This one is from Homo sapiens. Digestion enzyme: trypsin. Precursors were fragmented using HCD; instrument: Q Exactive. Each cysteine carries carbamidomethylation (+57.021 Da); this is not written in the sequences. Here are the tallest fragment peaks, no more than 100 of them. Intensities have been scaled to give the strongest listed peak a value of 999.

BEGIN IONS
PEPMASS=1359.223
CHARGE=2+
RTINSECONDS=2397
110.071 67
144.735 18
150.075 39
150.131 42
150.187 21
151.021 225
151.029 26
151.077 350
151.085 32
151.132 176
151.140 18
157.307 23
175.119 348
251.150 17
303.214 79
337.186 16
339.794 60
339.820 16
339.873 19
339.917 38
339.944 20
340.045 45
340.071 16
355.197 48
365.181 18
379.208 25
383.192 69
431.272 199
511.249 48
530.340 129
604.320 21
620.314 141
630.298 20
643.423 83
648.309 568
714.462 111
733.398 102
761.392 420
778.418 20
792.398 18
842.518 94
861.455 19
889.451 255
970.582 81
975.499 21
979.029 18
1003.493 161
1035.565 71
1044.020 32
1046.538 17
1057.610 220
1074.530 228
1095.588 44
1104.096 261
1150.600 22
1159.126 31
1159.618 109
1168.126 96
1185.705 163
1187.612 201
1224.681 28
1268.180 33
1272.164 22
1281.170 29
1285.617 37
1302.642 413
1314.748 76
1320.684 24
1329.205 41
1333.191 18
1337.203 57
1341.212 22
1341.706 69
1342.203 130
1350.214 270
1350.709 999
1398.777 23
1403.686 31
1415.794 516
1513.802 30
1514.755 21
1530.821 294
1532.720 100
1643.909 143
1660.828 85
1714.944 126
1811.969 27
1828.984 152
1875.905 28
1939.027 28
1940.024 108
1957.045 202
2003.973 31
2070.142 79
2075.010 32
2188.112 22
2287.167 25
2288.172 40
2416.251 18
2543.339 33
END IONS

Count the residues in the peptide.
24 amino acid residues.

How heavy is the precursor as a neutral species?
First m/z − 1.00728, then × 2: 2716.431 Da.

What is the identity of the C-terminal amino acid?
Arginine, i.e. R.

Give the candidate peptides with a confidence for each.
[Gln->pyro-Glu]-QASIQHIQNAIDTEKSQQALVQKR
How sure: 0.99

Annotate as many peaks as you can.
175.119 y1 +R, 303.214 y2 +K, 431.272 y3 +Q, 530.340 y4 +V, 643.423 y5 +L, 714.462 y6 +A, 842.518 y7 +Q, 970.582 y8 +Q, 1057.610 y9 +S, 1185.705 y10 +K, 1314.748 y11 +E, 1415.794 y12 +T, 1530.821 y13 +D, 1643.909 y14 +I, 1714.944 y15 +A, 1828.984 y16 +N, 1957.045 y17 +Q, 979.029 y17^2, 2070.142 y18 +I, 1035.565 y18^2, 1104.096 y19^2 +H, 1168.126 y20^2 +Q, 1268.180 y22^2 +SI, 383.192 b4, 511.249 b5 +Q, 648.309 b6 +H, 761.392 b7 +I, 889.451 b8 +Q, 1003.493 b9 +N, 1074.530 b10 +A, 1187.612 b11 +I, 1302.642 b12 +D, 1403.686 b13 +T, 1532.720 b14 +E, 1660.828 b15 +K, 1875.905 b17 +SQ, 2003.973 b18 +Q, 2075.010 b19 +A, 2188.112 b20 +L, 2287.167 b21 +V, 2543.339 b23 +QK, 1272.164 b23^2, 1398.777 y12-NH3, 1513.802 y13-NH3, 1811.969 y16-NH3, 1939.027 y17-H2O, 1940.024 y17-NH3, 1095.588 y19-NH3^2, 1159.126 y20-H2O^2, 1159.618 y20-NH3^2, 365.181 b4-H2O, 630.298 b6-H2O, 1285.617 b12-NH3, 355.197 a4, 620.314 a6, 733.398 a7, 861.455 a8, 975.499 a9, 1046.538 a10, 1350.214 prec-H2O^2, 1350.709 prec-NH3^2, 251.150 int(HI), 379.208 int(IQH), 110.071 imm. H, 2288.172 b21 13C

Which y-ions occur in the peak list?
y1, y2, y3, y4, y5, y6, y7, y8, y9, y10, y11, y12, y13, y14, y15, y16, y17, y18, y19, y20 and y22.

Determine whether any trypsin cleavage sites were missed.
The enzyme failed to cut after K15 and K23, giving a count of 2.

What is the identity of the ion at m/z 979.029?
Peak m/z 979.029 -> y17^2: the last 17 residues (QNAIDTEKSQQALVQKR), charge 2+.

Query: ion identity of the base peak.
The peak at m/z 1350.709 is assigned to prec-NH3^2, which represents the whole peptide after loss of ammonia.